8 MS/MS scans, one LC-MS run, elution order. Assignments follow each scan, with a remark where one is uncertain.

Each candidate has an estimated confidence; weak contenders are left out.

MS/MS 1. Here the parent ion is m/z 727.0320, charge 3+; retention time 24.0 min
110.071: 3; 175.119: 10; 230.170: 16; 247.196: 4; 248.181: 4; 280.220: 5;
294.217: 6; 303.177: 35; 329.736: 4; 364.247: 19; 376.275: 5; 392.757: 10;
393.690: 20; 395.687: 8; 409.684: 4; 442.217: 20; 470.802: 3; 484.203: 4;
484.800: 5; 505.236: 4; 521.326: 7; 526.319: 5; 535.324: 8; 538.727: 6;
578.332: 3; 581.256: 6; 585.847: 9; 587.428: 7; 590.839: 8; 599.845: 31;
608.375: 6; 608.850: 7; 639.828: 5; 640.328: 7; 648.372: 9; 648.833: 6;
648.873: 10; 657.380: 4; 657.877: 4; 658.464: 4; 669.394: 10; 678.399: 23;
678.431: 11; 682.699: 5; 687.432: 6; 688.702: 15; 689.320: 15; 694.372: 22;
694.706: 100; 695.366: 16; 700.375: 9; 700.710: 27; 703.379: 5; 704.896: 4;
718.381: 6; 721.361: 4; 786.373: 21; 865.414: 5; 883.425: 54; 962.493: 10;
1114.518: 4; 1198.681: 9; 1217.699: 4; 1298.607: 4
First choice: (+229.16)-K(+229.16)ASGPST(+79.97)Q(+0.98)PPPSSDGAR, leaning, 75%; (+229.16)-K(+229.16)AS(+79.97)GPSTQPPPSSDGAR picked at isotope +1, doubtful, 15%
Measured neutral mass: 2178.074 Da
Assignments for the first candidate:
110.071: 3 (?); 175.119: 10 (y1); 230.170: 16 (cleaved tag); 247.196: 4 (?); 248.181: 4 (?); 280.220: 5 (?);
294.217: 6 (b1(2+)); 303.177: 35 (y3); 329.736: 4 (b2(2+)); 364.247: 19 (b3-H2O(2+)); 376.275: 5 (?); 392.757: 10 (b4-H2O(2+));
393.690: 20 (y8(2+)); 395.687: 8 (?); 409.684: 4 (?); 442.217: 20 (y9(2+)); 470.802: 3 (?); 484.203: 4 (internal-PPSSD);
484.800: 5 (b6-H2O(2+)); 505.236: 4 (y5); 521.326: 7 (?); 526.319: 5 (?); 535.324: 8 (b7-H3PO4(2+)); 538.727: 6 (?);
578.332: 3 (?); 581.256: 6 (internal-PPPSSD); 585.847: 9 (?); 587.428: 7 (b1); 590.839: 8 (?); 599.845: 31 (b8-H3PO4(2+));
608.375: 6 (?); 608.850: 7 (?); 639.828: 5 (b8-H2O(2+)); 640.328: 7 (b8-H2O(2+) iso1); 648.372: 9 (b9-H3PO4(2+)); 648.833: 6 (b8(2+));
648.873: 10 (b9-H3PO4(2+) iso1); 657.380: 4 (?); 657.877: 4 (?); 658.464: 4 (b2); 669.394: 10 (?); 678.399: 23 (?);
678.431: 11 (?); 682.699: 5 (?); 687.432: 6 (?); 688.702: 15 (?); 689.320: 15 (y7); 694.372: 22 (parent-H3PO4(3+));
694.706: 100 (?); 695.366: 16 (?); 700.375: 9 (?); 700.710: 27 (?); 703.379: 5 (?); 704.896: 4 (?);
718.381: 6 (?); 721.361: 4 (parent-NH3(3+)); 786.373: 21 (y8); 865.414: 5 (y9-H2O); 883.425: 54 (y9); 962.493: 10 (?);
1114.518: 4 (?); 1198.681: 9 (b8-H3PO4); 1217.699: 4 (?); 1298.607: 4 (?)

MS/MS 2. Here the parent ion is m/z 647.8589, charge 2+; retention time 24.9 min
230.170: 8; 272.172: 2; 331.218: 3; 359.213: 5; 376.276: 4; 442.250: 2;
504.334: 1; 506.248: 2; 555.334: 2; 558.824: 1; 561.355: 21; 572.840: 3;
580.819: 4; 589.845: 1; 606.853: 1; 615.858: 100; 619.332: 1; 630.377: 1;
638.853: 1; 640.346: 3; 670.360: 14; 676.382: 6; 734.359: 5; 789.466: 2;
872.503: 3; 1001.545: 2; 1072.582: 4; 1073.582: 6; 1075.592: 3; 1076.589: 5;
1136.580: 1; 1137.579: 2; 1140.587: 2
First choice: (+229.16)-EM(+15.99)LN(+0.98)GQK(+229.16), confident, 99%
Theoretical neutral mass: 1293.7004 Da | Precursor error: +2.2 ppm | Explained intensity: 81% | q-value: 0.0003 | Measured neutral mass: 1293.703 Da
Assignments:
230.170: 8 (cleaved tag); 272.172: 2 (?); 331.218: 3 (a1); 359.213: 5 (b1); 376.276: 4 (y1); 442.250: 2 (b2-CH4SO);
504.334: 1 (y2); 506.248: 2 (b2); 555.334: 2 (b3-CH4SO); 558.824: 1 (?); 561.355: 21 (y3); 572.840: 3 (?);
580.819: 4 (?); 589.845: 1 (?); 606.853: 1 (?); 615.858: 100 (parent-CH4SO(2+)); 619.332: 1 (b3); 630.377: 1 (?);
638.853: 1 (parent-H2O(2+)); 640.346: 3 (?); 670.360: 14 (b4-CH4SO); 676.382: 6 (y4); 734.359: 5 (b4); 789.466: 2 (y5);
872.503: 3 (y6-CH4SO); 1001.545: 2 (?); 1072.582: 4 (?); 1073.582: 6 (?); 1075.592: 3 (?); 1076.589: 5 (?);
1136.580: 1 (?); 1137.579: 2 (?); 1140.587: 2 (?)

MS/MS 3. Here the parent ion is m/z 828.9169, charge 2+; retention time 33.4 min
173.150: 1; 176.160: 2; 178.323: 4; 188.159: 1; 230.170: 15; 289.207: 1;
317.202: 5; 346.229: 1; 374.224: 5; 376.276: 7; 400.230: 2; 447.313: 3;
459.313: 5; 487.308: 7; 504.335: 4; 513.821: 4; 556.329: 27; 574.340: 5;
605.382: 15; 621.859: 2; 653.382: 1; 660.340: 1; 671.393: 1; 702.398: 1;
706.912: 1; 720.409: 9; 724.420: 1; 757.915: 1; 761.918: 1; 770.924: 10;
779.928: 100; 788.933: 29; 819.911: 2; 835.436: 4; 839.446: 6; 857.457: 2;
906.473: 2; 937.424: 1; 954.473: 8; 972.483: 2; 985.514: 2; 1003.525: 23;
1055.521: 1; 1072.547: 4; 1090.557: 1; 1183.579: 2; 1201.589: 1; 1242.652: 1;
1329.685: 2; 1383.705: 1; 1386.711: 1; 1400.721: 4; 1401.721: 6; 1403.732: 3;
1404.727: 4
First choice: (+229.16)-SGLSPAN(+0.98)DT(+79.97)GAK(+229.16), fairly confident, 90%
Theoretical neutral mass: 1655.8173 Da | Precursor error: +1.2 ppm | Explained intensity: 61% | Measured neutral mass: 1655.819 Da
Assignments:
173.150: 1 (?); 176.160: 2 (?); 178.323: 4 (?); 188.159: 1 (?); 230.170: 15 (cleaved tag); 289.207: 1 (a1);
317.202: 5 (b1); 346.229: 1 (a2); 374.224: 5 (b2); 376.276: 7 (y1); 400.230: 2 (?); 447.313: 3 (y2);
459.313: 5 (a3); 487.308: 7 (b3); 504.335: 4 (y3); 513.821: 4 (?); 556.329: 27 (b4-H2O); 574.340: 5 (b4);
605.382: 15 (?); 621.859: 2 (?); 653.382: 1 (b5-H2O); 660.340: 1 (?); 671.393: 1 (b5); 702.398: 1 (y5-H3PO4);
706.912: 1 (?); 720.409: 9 (?); 724.420: 1 (b6-H2O); 757.915: 1 (?); 761.918: 1 (?); 770.924: 10 (?);
779.928: 100 (parent-H3PO4(2+)); 788.933: 29 (?); 819.911: 2 (parent-H2O(2+)); 835.436: 4 (?); 839.446: 6 (b7-H2O); 857.457: 2 (b7);
906.473: 2 (?); 937.424: 1 (?); 954.473: 8 (b8-H2O); 972.483: 2 (b8); 985.514: 2 (y8-H3PO4); 1003.525: 23 (?);
1055.521: 1 (b9-H3PO4); 1072.547: 4 (y9-H3PO4); 1090.557: 1 (?); 1183.579: 2 (b11-H3PO4); 1201.589: 1 (?); 1242.652: 1 (y11-H3PO4);
1329.685: 2 (?); 1383.705: 1 (?); 1386.711: 1 (?); 1400.721: 4 (?); 1401.721: 6 (?); 1403.732: 3 (?);
1404.727: 4 (?)

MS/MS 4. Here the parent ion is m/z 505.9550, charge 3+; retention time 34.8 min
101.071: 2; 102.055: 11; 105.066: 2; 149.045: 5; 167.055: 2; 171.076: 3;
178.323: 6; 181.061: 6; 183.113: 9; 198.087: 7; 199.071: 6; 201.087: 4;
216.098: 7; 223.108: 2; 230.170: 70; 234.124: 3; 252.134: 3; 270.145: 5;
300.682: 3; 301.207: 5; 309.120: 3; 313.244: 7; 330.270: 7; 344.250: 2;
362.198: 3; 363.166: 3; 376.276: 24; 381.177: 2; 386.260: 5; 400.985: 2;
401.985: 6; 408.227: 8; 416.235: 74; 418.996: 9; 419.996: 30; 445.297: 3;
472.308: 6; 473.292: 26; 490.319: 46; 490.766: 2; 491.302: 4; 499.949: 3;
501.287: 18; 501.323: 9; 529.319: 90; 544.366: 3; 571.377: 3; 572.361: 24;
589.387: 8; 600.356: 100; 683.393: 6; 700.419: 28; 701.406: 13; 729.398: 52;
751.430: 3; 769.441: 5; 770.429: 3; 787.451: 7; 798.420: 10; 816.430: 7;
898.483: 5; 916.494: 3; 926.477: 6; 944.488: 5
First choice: (+229.16)-ADIAESQ(-17.03)VNK(+229.16), tentative, 60%
Measured neutral mass: 1514.843 Da
Assignments:
101.071: 2 (?); 102.055: 11 (E immonium); 105.066: 2 (?); 149.045: 5 (?); 167.055: 2 (?); 171.076: 3 (internal-SQ(-17.03)-CO);
178.323: 6 (?); 181.061: 6 (internal-SQ(-17.03)-H2O); 183.113: 9 (?); 198.087: 7 (?); 199.071: 6 (internal-SQ(-17.03)); 201.087: 4 (internal-AE);
216.098: 7 (?); 223.108: 2 (?); 230.170: 70 (cleaved tag); 234.124: 3 (?); 252.134: 3 (?); 270.145: 5 (?);
300.682: 3 (?); 301.207: 5 (b1); 309.120: 3 (?); 313.244: 7 (?); 330.270: 7 (?); 344.250: 2 (?);
362.198: 3 (?); 363.166: 3 (?); 376.276: 24 (y1); 381.177: 2 (?); 386.260: 5 (?); 400.985: 2 (?);
401.985: 6 (?); 408.227: 8 (?); 416.235: 74 (b2); 418.996: 9 (?); 419.996: 30 (?); 445.297: 3 (?);
472.308: 6 (y2-H2O); 473.292: 26 (y2-NH3); 490.319: 46 (y2); 490.766: 2 (?); 491.302: 4 (?); 499.949: 3 (parent-H2O(3+));
501.287: 18 (?); 501.323: 9 (a3); 529.319: 90 (b3); 544.366: 3 (?); 571.377: 3 (y3-H2O); 572.361: 24 (y3-NH3);
589.387: 8 (y3); 600.356: 100 (b4); 683.393: 6 (y4-NH3); 700.419: 28 (y4); 701.406: 13 (a5); 729.398: 52 (b5);
751.430: 3 (?); 769.441: 5 (y5-H2O); 770.429: 3 (y5-NH3); 787.451: 7 (y5); 798.420: 10 (b6-H2O); 816.430: 7 (b6);
898.483: 5 (y6-H2O); 916.494: 3 (y6); 926.477: 6 (?); 944.488: 5 (?)

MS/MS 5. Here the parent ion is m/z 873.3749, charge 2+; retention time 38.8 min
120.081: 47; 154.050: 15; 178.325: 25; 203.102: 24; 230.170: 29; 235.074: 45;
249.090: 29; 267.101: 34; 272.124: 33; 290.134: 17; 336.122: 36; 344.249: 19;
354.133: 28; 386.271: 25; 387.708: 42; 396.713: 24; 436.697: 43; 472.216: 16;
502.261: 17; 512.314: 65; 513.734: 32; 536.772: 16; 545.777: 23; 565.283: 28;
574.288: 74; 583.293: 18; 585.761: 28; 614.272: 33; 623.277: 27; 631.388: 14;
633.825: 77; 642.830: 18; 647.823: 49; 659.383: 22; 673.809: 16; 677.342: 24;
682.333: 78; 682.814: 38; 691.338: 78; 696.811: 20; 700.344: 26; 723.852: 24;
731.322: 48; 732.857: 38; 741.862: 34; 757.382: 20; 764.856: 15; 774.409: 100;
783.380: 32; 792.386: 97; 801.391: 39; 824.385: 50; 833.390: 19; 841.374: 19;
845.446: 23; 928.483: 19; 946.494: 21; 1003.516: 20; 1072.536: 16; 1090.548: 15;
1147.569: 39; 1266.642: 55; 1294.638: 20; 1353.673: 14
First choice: (+229.16)-RGS(+79.97)FDATGSGFSM(+15.99)T, fairly confident, 95%
Theoretical neutral mass: 1744.7331 Da | Precursor error: +1.3 ppm | Explained intensity: 54% | Measured neutral mass: 1744.735 Da | Specificity: one end was not made by the enzyme
Assignments:
120.081: 47 (F immonium); 154.050: 15 (?); 178.325: 25 (?); 203.102: 24 (y2-CH4SO); 230.170: 29 (cleaved tag); 235.074: 45 (internal-SM(+15.99));
249.090: 29 (y2-H2O); 267.101: 34 (y2); 272.124: 33 (?); 290.134: 17 (y3-CH4SO); 336.122: 36 (y3-H2O); 344.249: 19 (?);
354.133: 28 (y3); 386.271: 25 (b1); 387.708: 42 (?); 396.713: 24 (?); 436.697: 43 (?); 472.216: 16 (?);
502.261: 17 (b8-H3PO4(2+)); 512.314: 65 (b3-H3PO4); 513.734: 32 (b7-H2O(2+)); 536.772: 16 (?); 545.777: 23 (b9-H3PO4(2+)); 565.283: 28 (?);
574.288: 74 (b10-H3PO4(2+)); 583.293: 18 (?); 585.761: 28 (b9-H2O(2+)); 614.272: 33 (b10-H2O(2+)); 623.277: 27 (b10(2+)); 631.388: 14 (?);
633.825: 77 (?); 642.830: 18 (?); 647.823: 49 (b11-H3PO4(2+)); 659.383: 22 (b4-H3PO4); 673.809: 16 (?); 677.342: 24 (?);
682.333: 78 (?); 682.814: 38 (?); 691.338: 78 (b12-H3PO4(2+)); 696.811: 20 (b11(2+)); 700.344: 26 (?); 723.852: 24 (?);
731.322: 48 (b12-H2O(2+)); 732.857: 38 (?); 741.862: 34 (?); 757.382: 20 (?); 764.856: 15 (b13-H3PO4(2+)); 774.409: 100 (b5-H3PO4);
783.380: 32 (?); 792.386: 97 (?); 801.391: 39 (?); 824.385: 50 (parent-H3PO4(2+)); 833.390: 19 (?); 841.374: 19 (parent-CH4SO(2+));
845.446: 23 (b6-H3PO4); 928.483: 19 (?); 946.494: 21 (b7-H3PO4); 1003.516: 20 (b8-H3PO4); 1072.536: 16 (?); 1090.548: 15 (b9-H3PO4);
1147.569: 39 (b10-H3PO4); 1266.642: 55 (?); 1294.638: 20 (b11-H3PO4); 1353.673: 14 (?)

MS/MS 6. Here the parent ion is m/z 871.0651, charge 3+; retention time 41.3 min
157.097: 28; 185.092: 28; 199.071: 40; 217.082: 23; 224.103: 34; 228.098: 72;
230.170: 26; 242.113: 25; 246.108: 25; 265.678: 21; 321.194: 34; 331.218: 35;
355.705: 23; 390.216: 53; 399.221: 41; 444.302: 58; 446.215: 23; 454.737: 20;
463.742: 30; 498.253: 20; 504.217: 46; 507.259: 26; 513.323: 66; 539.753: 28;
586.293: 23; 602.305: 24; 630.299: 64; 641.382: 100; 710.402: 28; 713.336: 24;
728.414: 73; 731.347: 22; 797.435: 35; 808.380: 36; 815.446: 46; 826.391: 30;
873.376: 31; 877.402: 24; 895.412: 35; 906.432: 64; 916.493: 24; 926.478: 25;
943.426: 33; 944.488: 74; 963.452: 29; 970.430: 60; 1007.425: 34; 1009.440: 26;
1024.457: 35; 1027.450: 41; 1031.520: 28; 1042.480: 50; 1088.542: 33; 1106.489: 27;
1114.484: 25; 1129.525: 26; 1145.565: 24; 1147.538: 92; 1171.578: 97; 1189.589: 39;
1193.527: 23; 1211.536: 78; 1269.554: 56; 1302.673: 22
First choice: (+229.16)-TLS(+79.97)QSSESGTLPSGPPGHTM(+15.99)EVS, confident, 99%
Theoretical neutral mass: 2610.1723 Da | Precursor error: +0.4 ppm | Explained intensity: 64% | Measured neutral mass: 2610.173 Da | Specificity: one end was not made by the enzyme
Assignments:
157.097: 28 (internal-PS-CO); 185.092: 28 (internal-PS); 199.071: 40 (internal-SE-H2O); 217.082: 23 (internal-SE); 224.103: 34 (internal-PSG-H2O); 228.098: 72 (internal-SGT-H2O);
230.170: 26 (cleaved tag); 242.113: 25 (internal-PSG); 246.108: 25 (internal-SGT); 265.678: 21 (?); 321.194: 34 (?); 331.218: 35 (b1);
355.705: 23 (?); 390.216: 53 (?); 399.221: 41 (internal-TLPS); 444.302: 58 (b2); 446.215: 23 (?); 454.737: 20 (?);
463.742: 30 (?); 498.253: 20 (?); 504.217: 46 (?); 507.259: 26 (?); 513.323: 66 (b3-H3PO4); 539.753: 28 (?);
586.293: 23 (?); 602.305: 24 (?); 630.299: 64 (?); 641.382: 100 (b4-H3PO4); 710.402: 28 (?); 713.336: 24 (y14(2+));
728.414: 73 (b5-H3PO4); 731.347: 22 (?); 797.435: 35 (?); 808.380: 36 (b5-H2O); 815.446: 46 (b6-H3PO4); 826.391: 30 (b5);
873.376: 31 (y8); 877.402: 24 (?); 895.412: 35 (b6-H2O); 906.432: 64 (y9-CH4SO); 916.493: 24 (?); 926.478: 25 (?);
943.426: 33 (?); 944.488: 74 (b7-H3PO4); 963.452: 29 (y10-CH4SO); 970.430: 60 (y9); 1007.425: 34 (?); 1009.440: 26 (y10-H2O);
1024.457: 35 (b7-H2O); 1027.450: 41 (y10); 1031.520: 28 (b8-H3PO4); 1042.480: 50 (?); 1088.542: 33 (b9-H3PO4); 1106.489: 27 (?);
1114.484: 25 (y11); 1129.525: 26 (?); 1145.565: 24 (?); 1147.538: 92 (y12-CH4SO); 1171.578: 97 (?); 1189.589: 39 (b10-H3PO4);
1193.527: 23 (y12-H2O); 1211.536: 78 (y12); 1269.554: 56 (b10-H2O); 1302.673: 22 (b11-H3PO4)

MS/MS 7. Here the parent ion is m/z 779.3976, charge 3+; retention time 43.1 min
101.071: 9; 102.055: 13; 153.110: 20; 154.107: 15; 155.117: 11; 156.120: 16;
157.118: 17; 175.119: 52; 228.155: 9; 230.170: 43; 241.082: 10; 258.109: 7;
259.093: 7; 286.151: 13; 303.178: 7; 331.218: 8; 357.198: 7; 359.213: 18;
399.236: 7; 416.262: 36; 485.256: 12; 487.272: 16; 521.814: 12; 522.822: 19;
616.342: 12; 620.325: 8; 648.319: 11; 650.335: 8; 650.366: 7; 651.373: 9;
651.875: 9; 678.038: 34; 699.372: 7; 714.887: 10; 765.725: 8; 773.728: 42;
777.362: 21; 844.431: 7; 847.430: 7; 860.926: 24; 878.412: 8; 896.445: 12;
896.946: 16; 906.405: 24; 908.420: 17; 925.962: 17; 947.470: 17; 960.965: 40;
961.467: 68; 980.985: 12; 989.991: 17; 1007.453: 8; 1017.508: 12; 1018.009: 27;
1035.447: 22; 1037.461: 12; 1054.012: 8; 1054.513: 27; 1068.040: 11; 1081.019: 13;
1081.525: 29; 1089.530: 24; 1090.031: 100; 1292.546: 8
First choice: (+229.16)-EQYEEEQES(-18.01)K(+229.16)AELQR, fairly confident, 90%
Theoretical neutral mass: 2335.1698 Da | Precursor error: +0.5 ppm | Explained intensity: 48% | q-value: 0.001 | Measured neutral mass: 2335.171 Da
Assignments:
101.071: 9 (Q immonium); 102.055: 13 (E immonium); 153.110: 20 (?); 154.107: 15 (?); 155.117: 11 (?); 156.120: 16 (?);
157.118: 17 (?); 175.119: 52 (y1); 228.155: 9 (?); 230.170: 43 (cleaved tag); 241.082: 10 (?); 258.109: 7 (?);
259.093: 7 (?); 286.151: 13 (y2-NH3); 303.178: 7 (y2); 331.218: 8 (a1); 357.198: 7 (?); 359.213: 18 (b1);
399.236: 7 (y3-NH3); 416.262: 36 (y3); 485.256: 12 (?); 487.272: 16 (b2); 521.814: 12 (y7(2+)); 522.822: 19 (?);
616.342: 12 (y5); 620.325: 8 (?); 648.319: 11 (?); 650.335: 8 (b3); 650.366: 7 (y9(2+)); 651.373: 9 (?);
651.875: 9 (?); 678.038: 34 (?); 699.372: 7 (?); 714.887: 10 (y10(2+)); 765.725: 8 (?); 773.728: 42 (parent-NH3(3+));
777.362: 21 (?); 844.431: 7 (?); 847.430: 7 (?); 860.926: 24 (b10(2+)); 878.412: 8 (?); 896.445: 12 (b11(2+));
896.946: 16 (b11(2+) iso1); 906.405: 24 (?); 908.420: 17 (b5); 925.962: 17 (?); 947.470: 17 (?); 960.965: 40 (b12(2+));
961.467: 68 (b12(2+) iso1); 980.985: 12 (y14-NH3(2+)); 989.991: 17 (?); 1007.453: 8 (?); 1017.508: 12 (b13(2+)); 1018.009: 27 (b13(2+) iso1);
1035.447: 22 (?); 1037.461: 12 (b6); 1054.012: 8 (?); 1054.513: 27 (?); 1068.040: 11 (?); 1081.019: 13 (?);
1081.525: 29 (?); 1089.530: 24 (?); 1090.031: 100 (?); 1292.546: 8 (?)

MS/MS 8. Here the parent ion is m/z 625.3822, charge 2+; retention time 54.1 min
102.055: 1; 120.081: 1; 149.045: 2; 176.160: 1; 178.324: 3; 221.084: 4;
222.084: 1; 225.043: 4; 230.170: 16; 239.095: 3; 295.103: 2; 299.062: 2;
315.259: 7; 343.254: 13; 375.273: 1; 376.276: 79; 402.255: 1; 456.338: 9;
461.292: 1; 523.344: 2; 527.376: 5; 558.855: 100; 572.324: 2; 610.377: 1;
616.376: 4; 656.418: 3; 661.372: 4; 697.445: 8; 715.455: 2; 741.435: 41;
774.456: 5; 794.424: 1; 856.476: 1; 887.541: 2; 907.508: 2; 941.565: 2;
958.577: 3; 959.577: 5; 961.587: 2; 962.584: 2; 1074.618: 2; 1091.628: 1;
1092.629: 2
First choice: (+229.16)-ILSMAEK(+229.16), tentative, 45%; (+229.16)-LLSM(+15.99)PSK(+229.16), doubtful, 10%
Different peptides fit this precursor.
Measured neutral mass: 1248.750 Da
Assignments for the first candidate:
102.055: 1 (E immonium); 120.081: 1 (?); 149.045: 2 (?); 176.160: 1 (?); 178.324: 3 (?); 221.084: 4 (?);
222.084: 1 (?); 225.043: 4 (?); 230.170: 16 (cleaved tag); 239.095: 3 (?); 295.103: 2 (?); 299.062: 2 (?);
315.259: 7 (a1); 343.254: 13 (b1); 375.273: 1 (?); 376.276: 79 (y1); 402.255: 1 (?); 456.338: 9 (b2);
461.292: 1 (?); 523.344: 2 (?); 527.376: 5 (?); 558.855: 100 (?); 572.324: 2 (?); 610.377: 1 (?);
616.376: 4 (parent-H2O(2+)); 656.418: 3 (?); 661.372: 4 (?); 697.445: 8 (?); 715.455: 2 (?); 741.435: 41 (?);
774.456: 5 (?); 794.424: 1 (y5); 856.476: 1 (b6-H2O); 887.541: 2 (?); 907.508: 2 (y6); 941.565: 2 (?);
958.577: 3 (?); 959.577: 5 (?); 961.587: 2 (?); 962.584: 2 (?); 1074.618: 2 (?); 1091.628: 1 (?);
1092.629: 2 (?)

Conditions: Species of origin: Mus musculus. Experimental condition: strain: C57BL/6J; material: quadriceps muscle; extract: TiO2 phosphopeptide enrichment (acetyl-lysine flow-through); sex: male; mixed groups: young, aged, aged + Corylin, pooled reference. Proteins were subjected to digestion with trypsin. Acquired on Orbitrap Fusion Lumos.